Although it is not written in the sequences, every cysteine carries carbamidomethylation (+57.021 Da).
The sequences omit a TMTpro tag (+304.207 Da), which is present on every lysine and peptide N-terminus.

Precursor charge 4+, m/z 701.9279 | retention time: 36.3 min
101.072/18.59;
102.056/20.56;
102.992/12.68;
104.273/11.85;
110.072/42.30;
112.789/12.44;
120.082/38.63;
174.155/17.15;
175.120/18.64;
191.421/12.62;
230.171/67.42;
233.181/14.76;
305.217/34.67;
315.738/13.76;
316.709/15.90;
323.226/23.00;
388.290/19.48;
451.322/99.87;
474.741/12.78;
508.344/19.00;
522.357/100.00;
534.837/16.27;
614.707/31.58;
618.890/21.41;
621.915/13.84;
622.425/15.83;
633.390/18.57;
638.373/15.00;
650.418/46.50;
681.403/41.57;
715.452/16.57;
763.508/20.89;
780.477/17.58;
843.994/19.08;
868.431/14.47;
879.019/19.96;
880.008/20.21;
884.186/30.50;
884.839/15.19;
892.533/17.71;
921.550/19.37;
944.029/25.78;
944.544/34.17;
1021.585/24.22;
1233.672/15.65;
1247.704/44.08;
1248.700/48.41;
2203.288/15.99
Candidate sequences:
#1 VKKEWEEAELQAK (0.99)
PTMs: only the fixed ones
Formula: C103[13C]28H214N22[15N]8O35
Calculated mass: 2803.6590 Da
Matched intensity: 40%
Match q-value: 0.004
Order taken from the database: V1-E7
Interpreted peaks:
Imm-Q 101.072
Imm-E 102.056
intact tag 305.217
y1 451.322
y2 522.357
b7+++ 614.707
y3-NH3 633.390
b8+++ 638.373
y3 650.418
b9+++ 681.403
y4 763.508
y5 892.533
b7++ 921.550
b9++ 1021.585

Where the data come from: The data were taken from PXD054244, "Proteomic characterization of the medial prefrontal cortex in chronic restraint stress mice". The origin of the sample is Mus musculus. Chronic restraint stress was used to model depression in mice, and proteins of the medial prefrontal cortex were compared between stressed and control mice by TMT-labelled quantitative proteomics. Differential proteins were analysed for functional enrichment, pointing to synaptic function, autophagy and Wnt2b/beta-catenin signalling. Recorded for this sample: material: medial prefrontal cortex. Cleaved with trypsin. The measurements were made on Orbitrap Fusion Lumos.